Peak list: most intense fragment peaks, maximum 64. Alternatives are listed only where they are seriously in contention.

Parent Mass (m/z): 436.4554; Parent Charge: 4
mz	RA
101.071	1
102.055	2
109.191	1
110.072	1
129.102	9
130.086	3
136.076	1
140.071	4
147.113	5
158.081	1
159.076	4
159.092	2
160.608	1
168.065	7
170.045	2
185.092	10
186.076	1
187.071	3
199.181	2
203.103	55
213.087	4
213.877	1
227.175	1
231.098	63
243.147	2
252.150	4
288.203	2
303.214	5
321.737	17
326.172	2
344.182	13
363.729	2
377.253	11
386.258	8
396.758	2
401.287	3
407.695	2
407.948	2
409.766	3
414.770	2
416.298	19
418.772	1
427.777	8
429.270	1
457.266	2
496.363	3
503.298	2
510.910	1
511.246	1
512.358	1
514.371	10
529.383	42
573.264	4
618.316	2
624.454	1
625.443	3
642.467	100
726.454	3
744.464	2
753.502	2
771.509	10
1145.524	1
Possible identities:
1) DPDAAKPEDWDERAK	highly likely
Mass error: +1.0 ppm
Cleavages seen: 6 of 14
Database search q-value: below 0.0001
Protein's organism: Mus musculus
Measured neutral mass: 1741.792 Da
Residues whose order the peaks leave open: D3-K6, P7-W10, E12-A14
Fragment ions: 102.06 Imm-E, 129.10 y1-18, 130.09 y1-17, 147.11 y1, 159.09 Imm-W, 185.09 a2, 213.09 b2, 243.15 y4-18^2+, 252.15 y4^2+, 407.70 y14^4+, 407.95 y14^4+ iso1, 503.30 y4, 510.91 y13^3+, 511.25 y13^3+ iso1, 573.26 y9^2+, 618.32 y5, 1145.52 y9

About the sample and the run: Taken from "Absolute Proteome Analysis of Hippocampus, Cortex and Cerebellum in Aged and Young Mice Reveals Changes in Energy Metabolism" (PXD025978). This sample is of Mus musculus origin. Experimental condition: strain: C57BL/10J; extract: SDS lysate, MED FASP LysC and trypsin digest. Protein cleavage by trypsin. The fragmentation method was HCD, and the measurements were made on Q Exactive HF.